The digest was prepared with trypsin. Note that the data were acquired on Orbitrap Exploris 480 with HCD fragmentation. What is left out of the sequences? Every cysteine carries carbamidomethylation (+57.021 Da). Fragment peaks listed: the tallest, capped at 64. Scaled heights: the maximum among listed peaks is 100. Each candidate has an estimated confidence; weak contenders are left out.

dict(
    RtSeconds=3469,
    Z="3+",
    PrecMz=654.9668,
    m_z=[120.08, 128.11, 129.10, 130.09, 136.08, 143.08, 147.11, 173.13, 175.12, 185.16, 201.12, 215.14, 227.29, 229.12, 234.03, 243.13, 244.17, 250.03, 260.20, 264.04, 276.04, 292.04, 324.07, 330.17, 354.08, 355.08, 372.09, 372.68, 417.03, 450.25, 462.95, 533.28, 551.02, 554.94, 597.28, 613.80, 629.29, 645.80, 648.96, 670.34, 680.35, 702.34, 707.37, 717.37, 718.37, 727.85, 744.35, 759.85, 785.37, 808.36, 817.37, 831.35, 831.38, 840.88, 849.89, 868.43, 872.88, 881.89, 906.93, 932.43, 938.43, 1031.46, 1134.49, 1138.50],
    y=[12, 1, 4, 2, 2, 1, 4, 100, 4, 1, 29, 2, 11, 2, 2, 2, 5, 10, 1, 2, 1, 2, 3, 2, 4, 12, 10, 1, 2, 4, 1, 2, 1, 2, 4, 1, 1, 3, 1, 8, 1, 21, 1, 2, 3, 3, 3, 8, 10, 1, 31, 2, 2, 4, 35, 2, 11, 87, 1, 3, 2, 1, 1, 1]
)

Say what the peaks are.
175.12: y1 +R
450.25: y3 +FQ
597.28: y4 +M(ox)
744.35: y5 +F
372.68: y5++
831.38: y6 +S
932.43: y7 +T
1134.49: y9 +SD
645.80: y10++ +R
702.34: y11++ +I
759.85: y12++ +D
817.37: y13++ +D
881.89: y14++ +E
938.43: y15++ +L
201.12: b2 +SL
330.17: b3 +E
1031.46: b9
533.28: y4-CH4SO
680.35: y5-CH4SO
868.43: y7-CH4SO
613.80: y10-CH4SO++
670.34: y11-CH4SO++
727.85: y12-CH4SO++
785.37: y13-CH4SO++
808.36: y13-H2O++
849.89: y14-CH4SO++
872.88: y14-H2O++
173.13: a2
648.96: parent-H2O+++
215.14: internal-LE-CO
229.12: internal-DI
243.13: internal-LE
120.08: immonium F

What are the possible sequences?
SLEDDIRSDTSFM(ox)FQR (confidence 99%)